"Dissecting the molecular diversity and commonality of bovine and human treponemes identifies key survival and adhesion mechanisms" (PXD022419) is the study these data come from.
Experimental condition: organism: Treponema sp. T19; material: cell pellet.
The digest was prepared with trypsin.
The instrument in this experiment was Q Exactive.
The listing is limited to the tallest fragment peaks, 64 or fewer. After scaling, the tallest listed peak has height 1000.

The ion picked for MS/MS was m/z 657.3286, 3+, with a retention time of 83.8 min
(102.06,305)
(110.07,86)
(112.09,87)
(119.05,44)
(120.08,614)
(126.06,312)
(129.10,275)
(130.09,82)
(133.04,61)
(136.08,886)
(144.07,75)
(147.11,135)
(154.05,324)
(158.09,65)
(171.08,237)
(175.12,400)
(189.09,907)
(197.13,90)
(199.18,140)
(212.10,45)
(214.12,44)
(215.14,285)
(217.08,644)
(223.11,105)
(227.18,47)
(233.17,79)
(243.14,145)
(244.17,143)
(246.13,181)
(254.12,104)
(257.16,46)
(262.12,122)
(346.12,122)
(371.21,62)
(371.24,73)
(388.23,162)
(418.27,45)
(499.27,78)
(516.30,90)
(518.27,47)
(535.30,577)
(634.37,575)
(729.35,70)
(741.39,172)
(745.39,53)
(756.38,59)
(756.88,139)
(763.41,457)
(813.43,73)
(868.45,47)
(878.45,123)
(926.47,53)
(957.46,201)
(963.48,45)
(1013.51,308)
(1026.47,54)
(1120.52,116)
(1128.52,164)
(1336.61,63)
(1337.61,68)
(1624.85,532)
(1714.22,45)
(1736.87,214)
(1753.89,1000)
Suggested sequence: SEEINRIDSYEVFNVR [99%]
Mods: none | Calculated mass: 1968.9541 Da | Bond coverage: 12 of 15 | From protein: Chemotaxis protein CheA (HMPREF9195_02116, A0AA87NRA4) | Residues whose order the peaks leave open: S1-E2, N5-R6, N14-V15
Peak assignments:
102.06	E immonium
112.09	R-NH3 immonium
120.08	F immonium
136.08	Y immonium
158.09	y1-NH3+
175.12	y1+
189.09	a2+
214.12	int. NV
215.14	int. EI-CO
217.08	b2+
243.14	int. EI
257.16	y2-NH3+
262.12	int. FN
346.12	b3+
371.21	y3-NH3+
388.23	y3+
499.27	int. NRID
518.27	y4-NH3+
535.30	y4+
634.37	y5+
729.35	b6+
745.39	y6-H2O+
756.38	y12++
763.41	y6+
868.45	y14-H2O++
926.47	y7+
957.46	b8+
1013.51	y8+
1026.47	b9-H2O+
1128.52	y9+
1336.61	b11+
1337.61	b11+ isotope
1624.85	y13+
1736.87	y14-NH3+
1753.89	y14+